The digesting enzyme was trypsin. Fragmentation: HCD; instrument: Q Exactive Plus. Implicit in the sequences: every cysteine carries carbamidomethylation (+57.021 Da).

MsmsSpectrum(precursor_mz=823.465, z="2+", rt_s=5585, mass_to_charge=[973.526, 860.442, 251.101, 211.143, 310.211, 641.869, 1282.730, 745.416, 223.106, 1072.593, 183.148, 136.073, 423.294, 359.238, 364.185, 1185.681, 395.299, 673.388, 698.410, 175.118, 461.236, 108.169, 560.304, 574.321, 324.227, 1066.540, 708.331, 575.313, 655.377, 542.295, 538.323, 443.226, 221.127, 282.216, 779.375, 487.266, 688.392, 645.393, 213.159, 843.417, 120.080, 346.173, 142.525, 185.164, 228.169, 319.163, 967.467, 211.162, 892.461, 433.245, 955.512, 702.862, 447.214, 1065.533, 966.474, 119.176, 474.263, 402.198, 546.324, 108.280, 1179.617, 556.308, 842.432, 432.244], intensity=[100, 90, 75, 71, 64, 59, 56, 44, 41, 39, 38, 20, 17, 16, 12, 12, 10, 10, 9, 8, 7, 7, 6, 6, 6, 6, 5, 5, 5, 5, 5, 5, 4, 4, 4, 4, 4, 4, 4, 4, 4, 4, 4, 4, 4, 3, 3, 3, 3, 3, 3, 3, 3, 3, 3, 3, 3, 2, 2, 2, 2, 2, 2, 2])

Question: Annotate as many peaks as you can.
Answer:
imm Y: 136.073
y1: 175.118
LP-CO internal: 183.148
LV-CO internal: 185.164
LP internal: 211.143
LV internal: 213.159
a2: 223.106
b2: 251.101
PLV internal: 310.211
LPL internal: 324.227
b3-H2O: 346.173
y3: 359.238
b3: 364.185
LPLV internal: 423.294
a4: 433.245
b4-H2O: 443.226
b4: 461.236
y4: 474.263
y9++: 487.266
PLVIN(deam) internal: 538.323
a5: 546.324
b5-H2O: 556.308
b5: 574.321
y5: 575.313
y12++: 641.869
a6: 645.393
b6-H2O: 655.377
b6: 673.388
y6: 688.392
y13++: 698.410
y7: 745.416
y8-H2O: 842.432
y8-NH3: 843.417
y8: 860.442
y9-H2O: 955.512
y9: 973.526
y10: 1072.593
y11: 1185.681
y12: 1282.730

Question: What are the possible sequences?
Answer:
- SYLPLVIN(deam)GITDAIR [0.99]

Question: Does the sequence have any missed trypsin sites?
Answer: Missed cleavages: none.